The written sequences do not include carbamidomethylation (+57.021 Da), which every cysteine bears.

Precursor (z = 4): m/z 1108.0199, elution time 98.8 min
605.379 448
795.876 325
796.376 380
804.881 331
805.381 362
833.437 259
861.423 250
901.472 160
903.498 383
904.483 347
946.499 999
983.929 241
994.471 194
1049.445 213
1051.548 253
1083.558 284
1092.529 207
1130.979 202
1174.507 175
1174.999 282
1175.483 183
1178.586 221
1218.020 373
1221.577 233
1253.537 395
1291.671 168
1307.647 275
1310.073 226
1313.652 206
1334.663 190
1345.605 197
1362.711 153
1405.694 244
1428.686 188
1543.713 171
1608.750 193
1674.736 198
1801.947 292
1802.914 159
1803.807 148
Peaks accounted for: 605.379 y5, 946.499 y8, 1083.558 y9, 1313.652 y11, 1428.686 y12, 1543.713 y13, 1674.736 y14, 1803.807 y15, 983.929 y16++, 1049.445 y17++, 1130.979 y18++, 1174.507 y19++, 1218.020 y20++, 1253.537 y21++, 1310.073 y22++, 1345.605 y23++, 833.437 b8, 904.483 b9, 1051.548 b10, 1608.750 b16-H2O, 1174.999 y19++ isotope
Match: YPTSIASLAFSNDGTTLAIASSYMYEMDDTEHPEDGIFIR (prob. 90%)
PTMs: none
Precursor mass error: +9.4 ppm
Share of listed intensity explained: 56%
Cleavages seen: 19 of 39
Protein: Mitotic checkpoint protein BUB3 (BUB3, O43684)
Organism: Homo sapiens

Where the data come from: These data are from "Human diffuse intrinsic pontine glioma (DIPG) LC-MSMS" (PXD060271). The sample was obtained from Homo sapiens. Experimental condition: material: cells; extract: anti-Flag immunoprecipitation. Proteins were cut into peptides with trypsin. The fragmentation method was HCD, and the measurements were made on Q Exactive HF.